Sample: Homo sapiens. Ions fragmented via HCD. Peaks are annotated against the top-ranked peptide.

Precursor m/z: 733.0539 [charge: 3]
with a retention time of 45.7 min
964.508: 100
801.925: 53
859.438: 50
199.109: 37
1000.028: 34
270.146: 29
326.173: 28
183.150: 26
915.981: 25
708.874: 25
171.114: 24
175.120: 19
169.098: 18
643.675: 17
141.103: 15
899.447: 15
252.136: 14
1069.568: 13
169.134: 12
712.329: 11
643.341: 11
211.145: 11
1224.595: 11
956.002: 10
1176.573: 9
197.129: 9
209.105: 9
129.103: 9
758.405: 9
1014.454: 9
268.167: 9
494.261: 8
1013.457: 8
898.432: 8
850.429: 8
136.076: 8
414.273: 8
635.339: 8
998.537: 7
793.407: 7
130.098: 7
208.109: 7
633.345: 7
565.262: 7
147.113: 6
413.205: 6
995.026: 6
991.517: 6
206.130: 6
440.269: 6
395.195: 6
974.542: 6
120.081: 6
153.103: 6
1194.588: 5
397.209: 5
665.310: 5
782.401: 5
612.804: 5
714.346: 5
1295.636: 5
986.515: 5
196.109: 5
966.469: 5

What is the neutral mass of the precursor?
M = (m/z − 1.00728) × 3 = 2196.140 Da.

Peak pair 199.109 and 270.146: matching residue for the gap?
The step is 71.037; alanine (A) has residue mass 71.037 and matches it.

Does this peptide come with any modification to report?
No modifications to list.

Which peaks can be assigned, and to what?
175.12 (y1) | 440.27 (y7++) | 635.34 (y11++) | 708.87 (y12++) | 758.41 (y13++) | 801.93 (y14++) | 859.44 (y15++) | 915.98 (y16++) | 964.51 (y17++) | 643.34 (y17+++) | 1000.03 (y18++) | 199.11 (b2) | 270.15 (b3) | 793.41 (y14-NH3++) | 850.43 (y15-H2O++) | 956.00 (y17-NH3++) | 991.52 (y18-NH3++) | 252.14 (b3-H2O) | 171.11 (a2) | 141.10 (internal-PA-CO) | 169.10 (internal-PA) | 183.15 (internal-PL-CO) | 209.11 (internal-AH) | 211.15 (internal-PL) | 326.17 (internal-PLD) | 397.21 (internal-APLD) | 413.21 (internal-PLDS) | 494.26 (internal-PAPLD) | 120.08 (F immonium) | 643.68 (y17+++ isotope)

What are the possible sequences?
TPAPLDSVFSSSERAHQVLR
Estimated probability: 99%